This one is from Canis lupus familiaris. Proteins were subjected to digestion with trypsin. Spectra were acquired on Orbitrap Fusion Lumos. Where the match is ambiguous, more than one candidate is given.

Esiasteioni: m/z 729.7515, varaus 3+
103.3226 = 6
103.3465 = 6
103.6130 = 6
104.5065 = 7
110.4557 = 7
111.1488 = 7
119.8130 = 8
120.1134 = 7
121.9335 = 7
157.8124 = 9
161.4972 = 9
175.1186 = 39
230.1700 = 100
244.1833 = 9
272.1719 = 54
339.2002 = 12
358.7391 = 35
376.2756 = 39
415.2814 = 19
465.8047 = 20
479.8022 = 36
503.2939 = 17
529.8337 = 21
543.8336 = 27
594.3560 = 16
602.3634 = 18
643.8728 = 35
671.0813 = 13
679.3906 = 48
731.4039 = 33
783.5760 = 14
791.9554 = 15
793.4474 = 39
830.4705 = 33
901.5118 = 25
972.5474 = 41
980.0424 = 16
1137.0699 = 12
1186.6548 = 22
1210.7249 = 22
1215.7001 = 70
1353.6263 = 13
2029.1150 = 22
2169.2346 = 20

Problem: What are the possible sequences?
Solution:
1) [+229.1629]-K[+229.1629]EIEQEAAVEVSQLR (confidence 0.99)

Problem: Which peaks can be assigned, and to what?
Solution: [(175.1186, "y1"), (503.2939, "y4"), (602.3634, "y5"), (731.4039, "y6"), (830.4705, "y7"), (901.5118, "y8"), (972.5474, "y9"), (358.7391, "b2++"), (415.2814, "b3++"), (479.8022, "b4++"), (543.8336, "b5++"), (1215.7001, "b6"), (643.8728, "b7++"), (679.3906, "b8++"), (793.4474, "b10++"), (230.1700, "cleaved tag")]

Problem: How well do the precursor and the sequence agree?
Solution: The calculated m/z comes out at 729.7510, for an error of +0.7 ppm.

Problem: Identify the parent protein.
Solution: Rieske domain-containing protein (A0A8C0Q1J2), residues 258 to 272 (not unique: other genes encoding it, 1).

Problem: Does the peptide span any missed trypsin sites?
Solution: 1; cleavage was missed after K1.

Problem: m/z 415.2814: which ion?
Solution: It is b3++ at m/z 415.2814: the first 3 residues (KEI), charge 2+.